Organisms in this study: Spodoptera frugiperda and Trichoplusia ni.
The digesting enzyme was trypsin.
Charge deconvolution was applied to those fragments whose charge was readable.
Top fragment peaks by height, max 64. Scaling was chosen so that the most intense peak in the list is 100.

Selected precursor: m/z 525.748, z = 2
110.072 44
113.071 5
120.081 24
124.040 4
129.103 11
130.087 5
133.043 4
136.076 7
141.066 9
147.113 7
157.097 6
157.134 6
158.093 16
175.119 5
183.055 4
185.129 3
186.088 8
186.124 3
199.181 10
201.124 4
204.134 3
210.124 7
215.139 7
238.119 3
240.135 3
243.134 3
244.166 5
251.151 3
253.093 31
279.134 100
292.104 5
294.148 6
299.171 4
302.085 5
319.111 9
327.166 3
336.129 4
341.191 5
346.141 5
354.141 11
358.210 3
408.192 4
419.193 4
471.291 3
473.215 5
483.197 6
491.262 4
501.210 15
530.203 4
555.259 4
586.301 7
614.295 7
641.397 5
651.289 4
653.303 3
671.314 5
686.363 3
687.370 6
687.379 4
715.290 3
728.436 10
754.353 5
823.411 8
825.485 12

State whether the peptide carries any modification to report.
No modification to report.

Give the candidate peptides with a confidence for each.
HDTFIGTPY
P(correct): 0.99
Other candidates: n/a

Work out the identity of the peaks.
110.072 immonium H, 120.081 immonium F, 136.076 immonium Y, 253.093 b2, 279.134 y2, 336.129 b3-H2O, 354.141 b3, 419.193 y4-H2O, 473.215 a4, 483.197 b4-H2O, 501.210 b4, 586.301 a5, 614.295 b5, 653.303 b6-H2O, 671.314 b6, 754.353 b7-H2O